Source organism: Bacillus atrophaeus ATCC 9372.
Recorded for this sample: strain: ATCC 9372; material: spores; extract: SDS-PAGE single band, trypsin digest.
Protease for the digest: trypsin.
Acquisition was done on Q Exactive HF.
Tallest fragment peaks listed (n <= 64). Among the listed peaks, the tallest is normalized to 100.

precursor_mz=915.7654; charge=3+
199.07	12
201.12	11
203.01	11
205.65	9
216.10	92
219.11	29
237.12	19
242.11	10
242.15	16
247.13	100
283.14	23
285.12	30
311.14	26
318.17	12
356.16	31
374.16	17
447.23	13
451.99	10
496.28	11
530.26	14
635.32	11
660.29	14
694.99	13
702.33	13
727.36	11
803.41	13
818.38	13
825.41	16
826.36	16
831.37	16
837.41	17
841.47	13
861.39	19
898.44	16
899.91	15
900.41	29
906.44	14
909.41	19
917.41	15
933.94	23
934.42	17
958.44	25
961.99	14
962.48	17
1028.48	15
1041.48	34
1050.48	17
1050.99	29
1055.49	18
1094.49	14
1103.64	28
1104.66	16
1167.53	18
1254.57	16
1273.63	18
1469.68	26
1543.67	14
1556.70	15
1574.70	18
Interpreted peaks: y2 = 247.13, b2 = 216.10, b4-H2O = 356.16, b3-H2O = 285.12, b17-NH3²⁺ = 900.41, b20-NH3²⁺ = 1050.99, internal-FA = 219.11, internal-YF = 311.14, b14 = 1469.68, b18²⁺ = 958.44, internal-YF-CO = 283.14, y16-H2O²⁺ = 933.94, b9 = 861.39, b4 = 374.16, y16-NH3²⁺ = 934.42, b20-H2O²⁺ = 1050.48, y14-NH3²⁺ = 825.41, internal-AGI = 242.15, b17-H2O²⁺ = 899.91, b16-H2O²⁺ = 818.38, y4-H2O = 447.23, b2-NH3 = 199.07, y3 = 318.17, internal-VT = 201.12
Possible sequences: {"NTSAGIDTTSMFSRPSYVTTYFAVE": "90%"}
Modified residues: none; Elemental formula: C121H181N29O42S; Calculated monoisotopic mass: 2744.2640 Da; Mass error: +3.8 ppm; Bond coverage: 7 of 24; Neutral mass: 2744.274 Da; Order taken from the database: N1-T2, S3-A4, G5-T9, S10-R14, P15-V18, T19-F22, V24-E25